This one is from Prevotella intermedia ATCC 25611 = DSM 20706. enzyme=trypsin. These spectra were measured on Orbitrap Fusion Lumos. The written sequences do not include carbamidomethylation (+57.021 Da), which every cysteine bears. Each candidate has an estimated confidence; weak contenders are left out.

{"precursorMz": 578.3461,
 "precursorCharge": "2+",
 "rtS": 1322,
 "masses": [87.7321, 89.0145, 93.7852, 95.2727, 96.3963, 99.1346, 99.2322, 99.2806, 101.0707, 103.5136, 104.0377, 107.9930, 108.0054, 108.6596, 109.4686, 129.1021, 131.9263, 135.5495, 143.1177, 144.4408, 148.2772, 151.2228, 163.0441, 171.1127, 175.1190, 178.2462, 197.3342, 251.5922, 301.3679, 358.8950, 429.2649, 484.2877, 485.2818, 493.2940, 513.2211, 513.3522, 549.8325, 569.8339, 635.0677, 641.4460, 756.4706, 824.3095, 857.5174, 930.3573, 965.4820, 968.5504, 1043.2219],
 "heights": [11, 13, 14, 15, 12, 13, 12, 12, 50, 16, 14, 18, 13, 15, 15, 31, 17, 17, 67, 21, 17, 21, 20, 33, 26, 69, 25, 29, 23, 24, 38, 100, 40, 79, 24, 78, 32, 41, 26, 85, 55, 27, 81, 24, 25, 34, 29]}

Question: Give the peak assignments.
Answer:
m/z 101.0707: Q immonium
m/z 143.1177: a2
m/z 171.1127: b2
m/z 175.1190: y1
m/z 429.2649: y7++
m/z 484.2877: y8-H2O++
m/z 493.2940: y8++
m/z 513.3522: y4
m/z 549.8325: y9++
m/z 569.8339: prec-NH3++
m/z 641.4460: y5
m/z 756.4706: y6
m/z 857.5174: y7
m/z 968.5504: y8-NH3

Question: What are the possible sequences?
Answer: GLQTDKPLKR (99%)

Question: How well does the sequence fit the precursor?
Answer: The calculated m/z is 578.3459, so the error is +0.4 ppm.